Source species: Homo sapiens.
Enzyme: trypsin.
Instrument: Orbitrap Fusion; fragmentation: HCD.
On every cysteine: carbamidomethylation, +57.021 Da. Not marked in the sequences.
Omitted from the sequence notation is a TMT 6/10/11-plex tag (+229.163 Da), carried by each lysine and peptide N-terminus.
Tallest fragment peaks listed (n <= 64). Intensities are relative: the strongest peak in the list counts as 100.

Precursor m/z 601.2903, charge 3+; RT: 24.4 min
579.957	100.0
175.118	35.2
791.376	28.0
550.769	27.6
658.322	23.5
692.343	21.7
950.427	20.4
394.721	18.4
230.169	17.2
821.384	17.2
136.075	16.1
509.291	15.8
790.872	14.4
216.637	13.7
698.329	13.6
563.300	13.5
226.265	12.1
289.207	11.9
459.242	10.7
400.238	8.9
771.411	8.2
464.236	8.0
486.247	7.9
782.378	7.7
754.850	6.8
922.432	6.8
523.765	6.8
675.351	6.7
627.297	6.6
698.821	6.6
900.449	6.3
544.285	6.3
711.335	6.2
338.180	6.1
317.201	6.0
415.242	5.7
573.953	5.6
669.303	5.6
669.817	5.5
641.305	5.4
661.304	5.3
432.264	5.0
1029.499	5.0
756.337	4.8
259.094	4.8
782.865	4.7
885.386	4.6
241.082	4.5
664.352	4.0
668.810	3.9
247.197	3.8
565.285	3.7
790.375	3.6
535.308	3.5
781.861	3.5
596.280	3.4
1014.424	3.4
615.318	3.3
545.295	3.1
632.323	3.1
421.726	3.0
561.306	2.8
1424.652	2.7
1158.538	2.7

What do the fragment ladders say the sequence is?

The precursor at m/z 601.2903 with charge 3+ has a neutral mass of 1800.849 Da.

y ions in order from the C-terminus, measured from water plus a proton (19.018):
y1 175.118: +156.100 = R
y3 432.264: +257.146 = a gap consistent with R + T
y4 561.306: +129.042 = E
y5 675.351: +114.045 = N
What is left from the last y ion to MH+: 1126.51 = a gap, not read here

The b-ion series, read from the N-terminus, with a start of 1.007 (one proton):
b1 317.201: +316.194 = S with the terminal +229.16
b2 464.236: +147.035 = M(+15.99)
b3 627.297: +163.061 = Y
b4 756.337: +129.040 = E
b5 885.386: +129.049 = E
b6 1014.424: +129.038 = E

Given the precursor mass, the b ion at 1014.424 and the y ion at 675.351 break bonds that are 113.09 apart: L/I

From these steps alone: SM[Oxidation]YEEELNE(257.146 Da)R. Read L as L or I.

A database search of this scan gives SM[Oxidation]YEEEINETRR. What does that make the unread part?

- TR: calculated 257.149, observed 257.146
Calculated mass 1800.852 Da; observed 1800.849 Da.

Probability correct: 0.99
What each peak is: Y immonium 136.075; y1 175.118; y3^2 216.637; intact tag 230.169; a1 289.207; b1 317.201; y5^2 338.180; y6^2 394.721; b2-64 400.238; y3-17 415.242; y3 432.264; y7^2 459.242; b2 464.236; y8^2 523.765; y4-17 544.285; y4 561.306; b3-64 563.300; precursor-64^3 579.957; b3 627.297; y5-17 658.322; y10-17^2 661.304; y10^2 669.817; y5 675.351; b4-64 692.343; b4 756.337; y6-17 771.411; b5-64 821.384; b5 885.386; y7-17 900.449; b6-64 950.427; b6 1014.424; y8-17 1029.499; y9-17 1158.538